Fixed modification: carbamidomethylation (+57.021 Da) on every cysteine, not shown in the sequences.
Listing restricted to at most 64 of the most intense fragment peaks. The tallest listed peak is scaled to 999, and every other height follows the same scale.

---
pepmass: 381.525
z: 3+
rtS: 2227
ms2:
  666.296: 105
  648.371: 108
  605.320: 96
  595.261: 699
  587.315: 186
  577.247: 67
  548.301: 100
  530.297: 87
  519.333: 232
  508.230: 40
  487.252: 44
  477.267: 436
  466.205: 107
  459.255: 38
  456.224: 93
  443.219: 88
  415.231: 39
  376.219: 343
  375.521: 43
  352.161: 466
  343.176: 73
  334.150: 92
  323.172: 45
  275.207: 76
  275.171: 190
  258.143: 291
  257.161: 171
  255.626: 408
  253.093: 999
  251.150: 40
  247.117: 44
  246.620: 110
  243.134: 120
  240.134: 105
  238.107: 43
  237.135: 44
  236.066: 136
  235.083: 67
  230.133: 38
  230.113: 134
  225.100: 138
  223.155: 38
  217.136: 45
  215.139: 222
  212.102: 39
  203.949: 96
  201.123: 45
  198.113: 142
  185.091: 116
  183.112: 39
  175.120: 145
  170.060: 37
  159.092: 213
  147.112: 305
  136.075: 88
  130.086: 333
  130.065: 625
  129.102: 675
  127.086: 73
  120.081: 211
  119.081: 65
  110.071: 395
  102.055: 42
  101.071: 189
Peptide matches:
#1 DHVWGATTQK (secure)
Molecular formula: C50H75N15O16 | Intensity explained: 64% | Bonds covered: 8 of 9 | Species: Homo sapiens | Observed mass: 1141.553 Da | Residues the ladder does not order: D1-H2
Annotated peaks: 147.112 y1+, 275.171 y2+, 376.219 y3+, 477.267 y4+, 548.301 y5+, 605.320 y6+, 253.093 b2+, 352.161 b3+, 595.261 b5+, 666.296 b6+, 129.102 y1-H2O+, 130.086 y1-NH3+, 257.161 y2-H2O+, 258.143 y2-NH3+, 459.255 y4-H2O+, 230.133 y4-H2O++, 530.297 y5-H2O+, 587.315 y6-H2O+, 235.083 b2-H2O+, 334.150 b3-H2O+, 577.247 b5-H2O+, 225.100 a2+, 375.521 parent-H2O+++, 212.102 TQ-H2O internal, 230.113 TQ internal, 237.135 HV internal, 343.176 VWG internal, 101.071 imm Q, 110.071 imm H, 159.092 imm W

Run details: The sample under study is from Homo sapiens. Experimental condition: material: ejaculated spermatozoa. Enzyme used for proteolysis: trypsin. Fragmentation type: HCD.